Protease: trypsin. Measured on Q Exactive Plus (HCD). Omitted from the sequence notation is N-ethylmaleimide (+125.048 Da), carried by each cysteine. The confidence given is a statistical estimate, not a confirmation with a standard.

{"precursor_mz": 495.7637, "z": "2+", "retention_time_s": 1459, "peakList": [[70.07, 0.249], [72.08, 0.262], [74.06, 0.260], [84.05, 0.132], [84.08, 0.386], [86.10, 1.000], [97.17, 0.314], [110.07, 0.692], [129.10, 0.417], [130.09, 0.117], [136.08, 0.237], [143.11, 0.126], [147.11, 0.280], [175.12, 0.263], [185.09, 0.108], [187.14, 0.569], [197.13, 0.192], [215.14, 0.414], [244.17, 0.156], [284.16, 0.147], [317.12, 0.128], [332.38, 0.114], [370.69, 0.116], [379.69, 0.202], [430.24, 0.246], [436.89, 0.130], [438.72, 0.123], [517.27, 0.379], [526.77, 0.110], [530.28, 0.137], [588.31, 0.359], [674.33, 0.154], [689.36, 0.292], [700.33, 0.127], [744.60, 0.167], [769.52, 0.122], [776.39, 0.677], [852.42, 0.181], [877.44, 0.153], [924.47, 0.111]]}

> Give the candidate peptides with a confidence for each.
LTSTASPSAR
Conf.: 99%

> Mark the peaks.
70.07 = P immonium, 74.06 = T immonium, 86.10 = L/I immonium, 175.12 = y1, 185.09 = int SP, 187.14 = a2, 197.13 = b2-18, 215.14 = b2, 284.16 = b3-18, 379.69 = y8-18^2, 430.24 = y4, 517.27 = y5, 588.31 = y6, 689.36 = y7, 776.39 = y8, 877.44 = y9

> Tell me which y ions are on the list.
y1, y4, y5, y6, y7, y8 and y9.

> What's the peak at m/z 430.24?
The identity of the m/z 430.24 peak is y4: the last 4 residues (PSAR), charge 1+.